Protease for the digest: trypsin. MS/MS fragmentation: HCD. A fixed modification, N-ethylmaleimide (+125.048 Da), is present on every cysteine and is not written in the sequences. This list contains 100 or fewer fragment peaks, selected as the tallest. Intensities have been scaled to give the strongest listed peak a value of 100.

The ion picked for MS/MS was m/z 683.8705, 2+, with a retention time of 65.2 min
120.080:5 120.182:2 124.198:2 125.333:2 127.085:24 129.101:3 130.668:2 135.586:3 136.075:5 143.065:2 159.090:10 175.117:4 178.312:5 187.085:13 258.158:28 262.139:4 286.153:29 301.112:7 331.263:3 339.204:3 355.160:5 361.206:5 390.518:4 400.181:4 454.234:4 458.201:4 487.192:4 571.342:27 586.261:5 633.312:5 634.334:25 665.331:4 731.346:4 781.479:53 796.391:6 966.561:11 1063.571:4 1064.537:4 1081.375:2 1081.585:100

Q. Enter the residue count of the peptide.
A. It has 12 residues.

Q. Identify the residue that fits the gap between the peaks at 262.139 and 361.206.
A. Spacing 99.067 -> valine (V), residue mass 99.068.

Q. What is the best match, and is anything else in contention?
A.
1. VWDGQPLPIVDK - 99%

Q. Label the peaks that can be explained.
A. {"y2 +DK": 262.139, "y3 +V": 361.206, "y5 +PI": 571.342, "y7 +PL": 781.479, "y9 +GQ": 966.561, "y10 +D": 1081.585, "y11++ +W": 634.334, "b2 +VW": 286.153, "b4 +DG": 458.201, "b5 +Q": 586.261, "b7 +PL": 796.391, "y1-H2O": 129.101, "y10-H2O": 1063.571, "a2": 258.158, "internal DGQ": 301.112, "internal WDGQ": 487.192, "imm W": 159.090}